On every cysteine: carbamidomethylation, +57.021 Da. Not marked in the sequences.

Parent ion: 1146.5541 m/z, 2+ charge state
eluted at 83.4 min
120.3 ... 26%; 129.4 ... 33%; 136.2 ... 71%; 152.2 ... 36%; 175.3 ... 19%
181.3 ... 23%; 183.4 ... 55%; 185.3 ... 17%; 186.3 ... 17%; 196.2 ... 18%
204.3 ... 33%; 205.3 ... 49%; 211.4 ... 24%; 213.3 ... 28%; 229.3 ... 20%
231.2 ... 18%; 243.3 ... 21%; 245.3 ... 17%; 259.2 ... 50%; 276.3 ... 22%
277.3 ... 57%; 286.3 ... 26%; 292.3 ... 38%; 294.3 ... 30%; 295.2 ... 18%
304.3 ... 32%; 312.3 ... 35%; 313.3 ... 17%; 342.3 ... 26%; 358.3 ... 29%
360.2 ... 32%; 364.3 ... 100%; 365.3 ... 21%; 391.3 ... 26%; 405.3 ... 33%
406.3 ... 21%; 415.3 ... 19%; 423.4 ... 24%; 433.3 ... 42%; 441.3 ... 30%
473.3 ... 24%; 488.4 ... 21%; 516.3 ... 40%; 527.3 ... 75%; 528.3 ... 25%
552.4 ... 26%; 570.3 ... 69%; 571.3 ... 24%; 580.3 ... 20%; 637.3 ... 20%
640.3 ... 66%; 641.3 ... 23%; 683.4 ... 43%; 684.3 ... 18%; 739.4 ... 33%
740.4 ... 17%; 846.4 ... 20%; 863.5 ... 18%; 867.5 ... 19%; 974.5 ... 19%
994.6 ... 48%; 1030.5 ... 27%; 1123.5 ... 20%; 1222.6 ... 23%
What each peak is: 204.3 -> y2 +GK | 364.3 -> y3 +C | 527.3 -> y4 +Y | 640.3 -> y5 +L | 739.4 -> y6 +V | 867.5 -> y7 +Q | 1030.5 -> y8 +Y | 205.3 -> b2 +FG | 304.3 -> b3 +V | 433.3 -> b4 +E | 580.3 -> b5 +M[+15.9949] | 286.3 -> b3-H2O | 415.3 -> b4-H2O | 276.3 -> a3 | 405.3 -> a4 | 552.4 -> a5 | 863.5 -> a8 | 136.2 -> Y immonium | 365.3 -> y3 iso1 | 528.3 -> y4 iso1 | 641.3 -> y5 iso1 | 740.4 -> y6 iso1
Best match: FGVEM[+15.9949]PITEEIYQVLYCGK (high, 99%)
Modifications: oxidation on M5; Calculated mass: 2291.0854 Da; Residues whose order the peaks leave open: F1-G2, P6-I11, G18-K19

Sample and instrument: In terms of species, the sample is from Escherichia coli. Protease: trypsin. Data were collected with HCD fragmentation on Orbitrap Fusion Lumos. Fragment masses are of low resolution, good to about 0.5 m/z.